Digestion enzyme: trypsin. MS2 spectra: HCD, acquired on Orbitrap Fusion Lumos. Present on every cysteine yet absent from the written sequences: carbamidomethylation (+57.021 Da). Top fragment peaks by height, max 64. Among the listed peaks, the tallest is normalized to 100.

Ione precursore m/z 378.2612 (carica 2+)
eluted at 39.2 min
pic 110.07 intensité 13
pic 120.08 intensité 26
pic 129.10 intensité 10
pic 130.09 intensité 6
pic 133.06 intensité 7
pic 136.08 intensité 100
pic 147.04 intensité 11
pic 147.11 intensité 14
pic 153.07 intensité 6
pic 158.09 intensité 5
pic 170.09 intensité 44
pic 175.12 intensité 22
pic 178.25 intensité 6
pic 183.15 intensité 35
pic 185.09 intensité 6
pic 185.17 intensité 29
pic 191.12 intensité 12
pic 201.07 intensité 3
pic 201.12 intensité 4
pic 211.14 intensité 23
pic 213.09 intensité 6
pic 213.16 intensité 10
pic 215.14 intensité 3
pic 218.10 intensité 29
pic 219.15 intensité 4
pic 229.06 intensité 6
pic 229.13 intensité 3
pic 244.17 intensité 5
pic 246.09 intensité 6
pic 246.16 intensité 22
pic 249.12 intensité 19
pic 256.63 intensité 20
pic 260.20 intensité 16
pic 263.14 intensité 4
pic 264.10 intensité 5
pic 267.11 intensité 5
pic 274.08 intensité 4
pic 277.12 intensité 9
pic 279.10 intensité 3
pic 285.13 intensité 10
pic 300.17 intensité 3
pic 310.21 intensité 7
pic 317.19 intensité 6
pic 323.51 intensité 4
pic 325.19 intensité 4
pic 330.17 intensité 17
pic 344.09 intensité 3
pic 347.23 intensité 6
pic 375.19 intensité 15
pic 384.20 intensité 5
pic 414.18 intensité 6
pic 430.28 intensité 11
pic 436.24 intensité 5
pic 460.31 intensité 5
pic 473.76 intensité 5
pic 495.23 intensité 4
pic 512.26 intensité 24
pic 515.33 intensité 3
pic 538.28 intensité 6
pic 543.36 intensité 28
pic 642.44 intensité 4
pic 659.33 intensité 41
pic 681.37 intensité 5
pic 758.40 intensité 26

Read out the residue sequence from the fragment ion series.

For precursor m/z 378.2612 and charge 2+: neutral mass 754.508 Da.

With water plus a proton (19.018) as the starting point, the y ladder from the C-terminus reads:
y1 175.12: +156.10 = R
y2 246.16: +71.04 = A
y3 317.19: +71.03 = A
y4 430.28: +113.09 = L/I
y5 543.36: +113.08 = L/I
Interval from the last y ion to the full peptide (MH+): 212.16 = a gap (could be L/I + V, in either order)

Sequence with mass gaps: {212.16}LLAAR. L is written for L/I.

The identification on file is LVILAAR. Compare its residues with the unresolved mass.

LV weighs 212.152, for the gap of 212.16.
Whole peptide: calculated 754.507 Da, measured 754.508.

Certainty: confident
Annotated peaks: 175.12 (y1), 246.16 (y2), 317.19 (y3), 430.28 (y4), 543.36 (y5), 213.16 (b2), 158.09 (y1-17), 229.13 (y2-17), 300.17 (y3-17), 185.17 (a2)